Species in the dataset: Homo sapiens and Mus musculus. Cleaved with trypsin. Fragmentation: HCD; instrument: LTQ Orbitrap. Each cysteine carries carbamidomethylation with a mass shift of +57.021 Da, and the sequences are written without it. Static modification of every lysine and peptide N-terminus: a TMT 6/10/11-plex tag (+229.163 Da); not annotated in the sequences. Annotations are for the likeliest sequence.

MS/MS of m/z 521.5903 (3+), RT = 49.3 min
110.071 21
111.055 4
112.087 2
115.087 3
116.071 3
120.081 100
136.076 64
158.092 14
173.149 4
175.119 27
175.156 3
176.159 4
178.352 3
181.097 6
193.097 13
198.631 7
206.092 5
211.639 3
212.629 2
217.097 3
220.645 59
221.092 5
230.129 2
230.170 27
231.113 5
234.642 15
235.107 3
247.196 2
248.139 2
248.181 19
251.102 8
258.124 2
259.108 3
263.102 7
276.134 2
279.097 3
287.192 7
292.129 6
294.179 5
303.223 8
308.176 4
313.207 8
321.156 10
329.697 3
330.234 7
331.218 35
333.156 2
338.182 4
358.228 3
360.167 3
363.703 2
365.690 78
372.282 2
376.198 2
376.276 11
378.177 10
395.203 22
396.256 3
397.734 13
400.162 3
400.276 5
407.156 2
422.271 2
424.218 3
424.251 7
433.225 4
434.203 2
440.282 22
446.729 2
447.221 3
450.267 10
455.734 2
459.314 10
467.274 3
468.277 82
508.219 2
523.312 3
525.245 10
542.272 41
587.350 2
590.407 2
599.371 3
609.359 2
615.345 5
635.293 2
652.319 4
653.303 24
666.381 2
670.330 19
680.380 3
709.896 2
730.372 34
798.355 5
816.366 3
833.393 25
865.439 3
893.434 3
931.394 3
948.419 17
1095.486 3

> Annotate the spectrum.
- 175.119: y1
- 338.182: y2
- 395.203: y3
- 542.272: y4
- 670.330: y5
- 833.393: y6
- 948.419: y7
- 1095.486: y8
- 331.218: b1
- 468.277: b2
- 234.642: b2(2+)
- 615.345: b3
- 308.176: b3(2+)
- 730.372: b4
- 365.690: b4(2+)
- 893.434: b5
- 447.221: b5(2+)
- 158.092: y1-NH3
- 321.156: y2-NH3
- 378.177: y3-NH3
- 525.245: y4-NH3
- 653.303: y5-NH3
- 816.366: y6-NH3
- 931.394: y7-NH3
- 450.267: b2-H2O
- 303.223: a1
- 440.282: a2
- 587.350: a3
- 865.439: a5
- 193.097: int GY-CO
- 221.092: int GY
- 235.107: int FD-CO
- 248.139: int QF-CO
- 251.102: int DY-CO
- 263.102: int FD
- 276.134: int QF
- 279.097: int DY
- 292.129: int YQ
- 333.156: int QFG
- 400.162: int HFD
- 407.156: int DYQ
- 110.071: H immonium
- 112.087: R-NH3 immonium
- 120.081: F immonium
- 136.076: Y immonium
- 230.170: intact tag

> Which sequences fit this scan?
THFDYQFGYR (99%)

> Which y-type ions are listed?
y1, y2, y3, y4, y5, y6, y7 and y8.

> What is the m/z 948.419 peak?
The identity of the m/z 948.419 peak is y7: the last 7 residues (DYQFGYR), charge 1+.